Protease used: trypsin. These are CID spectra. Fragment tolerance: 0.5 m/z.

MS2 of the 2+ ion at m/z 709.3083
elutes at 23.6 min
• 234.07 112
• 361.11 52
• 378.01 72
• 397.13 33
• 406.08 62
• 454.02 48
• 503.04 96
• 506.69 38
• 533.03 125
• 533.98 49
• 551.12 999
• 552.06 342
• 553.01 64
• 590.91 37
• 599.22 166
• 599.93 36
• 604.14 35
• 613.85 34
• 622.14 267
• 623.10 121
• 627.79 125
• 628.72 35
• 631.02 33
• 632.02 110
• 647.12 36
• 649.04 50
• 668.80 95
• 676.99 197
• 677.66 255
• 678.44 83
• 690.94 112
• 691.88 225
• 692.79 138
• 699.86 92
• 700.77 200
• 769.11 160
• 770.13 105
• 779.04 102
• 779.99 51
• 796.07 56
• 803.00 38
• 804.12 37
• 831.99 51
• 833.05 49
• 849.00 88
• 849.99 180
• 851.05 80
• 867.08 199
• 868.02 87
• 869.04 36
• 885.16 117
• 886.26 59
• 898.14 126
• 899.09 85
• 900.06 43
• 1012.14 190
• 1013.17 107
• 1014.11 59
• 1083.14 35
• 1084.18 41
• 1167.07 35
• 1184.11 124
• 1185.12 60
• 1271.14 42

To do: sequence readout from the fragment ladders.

Neutral mass 1416.602 Da (precursor m/z 709.3083, 2+).

y ions: C-terminus first, starting mass water plus a proton (19.018):
y2 234.07: +215.05 = possibly K/Q + S, or N + T
y3 397.13: +163.06 = Y
y4 454.02: +56.89 = G
y5 551.12: +97.10 = P
y6 622.14: +71.02 = A
y7 769.11: +146.97 = tentatively F, or M(+15.99)
y8 898.14: +129.03 = E
y9 1012.14: +114.00 = N
y10 1083.14: +71.00 = A
MH+ exceeds the last y ion by 334.47, corresponding to a gap that this step does not resolve

b ladder as read from the N-terminus, with a proton (1.007) as the base:
b 406.08: +405.07 = a gap that this step does not resolve
b 649.04: +242.96 = possibly D + K/Q, or E + N, or G + W, or R + S
b 796.07: +147.03 = tentatively F, or M(+15.99)
b 867.08: +71.01 = A
b 1184.11: +317.03 = possibly M + W
b 1271.14: +87.03 = S
MH+ minus water minus the last b ion: 128.46 = K/Q

Sequence with mass gaps: <gap 334.47>ANE<gap 147.03>APGYS(K/Q).

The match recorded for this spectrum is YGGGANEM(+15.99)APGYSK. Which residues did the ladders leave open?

YGGG weighs 334.128, for the gap of 334.47.
M(+15.99) weighs 147.035, for the gap of 147.03.
Whole peptide: calculated 1416.598 Da, measured 1416.602.

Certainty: confident
Peaks accounted for:
y2 234.07
a5 378.01
y3 397.13
b5 406.08
y4 454.02
b6-NH3 503.04
y9++ 506.69
y5-H2O or y10-H2O++ 533.03
y5 551.12
y5 13C 552.06
y12++ 599.22
y6-H2O 604.14
y6 622.14
y6 13C 623.10
y13++ 627.79
b7-H2O 631.02
b7-NH3 632.02
b7 649.04
y7 769.11
b8-NH3 779.04
b8-NH3 13C 779.99
b8 796.07
b9-NH3 849.99
b9-NH3 13C 851.05
b9 867.08
b9 13C 868.02
y8 898.14
y8 13C 899.09
y9 1012.14
y9 13C 1013.17
y10 1083.14
b12 1184.11
b12 13C 1185.12
b13 1271.14